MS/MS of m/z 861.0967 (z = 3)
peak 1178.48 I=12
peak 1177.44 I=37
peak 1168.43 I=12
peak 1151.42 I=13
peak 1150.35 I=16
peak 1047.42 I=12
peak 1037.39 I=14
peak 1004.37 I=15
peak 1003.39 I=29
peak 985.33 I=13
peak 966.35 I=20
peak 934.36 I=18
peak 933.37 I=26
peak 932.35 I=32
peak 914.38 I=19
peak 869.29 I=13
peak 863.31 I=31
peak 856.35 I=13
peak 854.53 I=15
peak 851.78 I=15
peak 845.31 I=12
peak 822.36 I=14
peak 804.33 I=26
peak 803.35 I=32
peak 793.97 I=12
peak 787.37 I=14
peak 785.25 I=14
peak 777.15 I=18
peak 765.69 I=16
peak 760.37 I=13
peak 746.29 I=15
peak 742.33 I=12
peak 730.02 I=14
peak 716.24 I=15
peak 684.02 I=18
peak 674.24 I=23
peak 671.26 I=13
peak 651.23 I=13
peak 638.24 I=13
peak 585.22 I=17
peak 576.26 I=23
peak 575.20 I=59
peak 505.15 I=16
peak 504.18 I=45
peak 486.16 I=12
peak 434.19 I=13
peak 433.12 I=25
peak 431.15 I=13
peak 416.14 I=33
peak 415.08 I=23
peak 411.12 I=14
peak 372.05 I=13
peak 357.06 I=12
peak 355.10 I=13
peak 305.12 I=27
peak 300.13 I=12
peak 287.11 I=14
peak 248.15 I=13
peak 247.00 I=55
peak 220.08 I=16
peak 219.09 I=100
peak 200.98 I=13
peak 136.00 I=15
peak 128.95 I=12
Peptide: FVLGEGLEKQESNFAEEVAAQTGK
Confidence: confident, 99%
Modifications: none; Elemental formula: C113H177N29O40; Monoisotopic mass: 2580.2708 Da; Error: -1.0 ppm; Matched intensity: 54%; Bond coverage: 11 of 23; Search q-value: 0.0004; Protein's organism: Trichodesmium erythraeum; Neutral mass: 2580.268 Da
Annotation: a2 219.09 | y6 575.20 | b2 247.00 | y5 504.18 | y4-NH3 416.14 | y8 803.35 | y9 932.35 | y10 1003.39 | y3 305.12 | y4 433.12 | y4-H2O 415.08 | y6 iso1 576.26 | y7 674.24 | y9-H2O 914.38 | b6-H2O 585.22 | y5 iso1 505.15 | y11 1150.35 | y10 iso1 1004.37 | b7 or b13++ 716.24 | y3-H2O 287.11 | y11 iso1 1151.42 | y16++ 869.29 | y22++ 1168.43 | y1-H2O 128.95 | b8 845.31 | y5-H2O 486.16

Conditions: Sample source (organism): Trichodesmium erythraeum IMS101. Enzymatic digestion was performed using trypsin. The mass spectrometer was Orbitrap Fusion. Fragment m/z values are accurate only to about 0.5.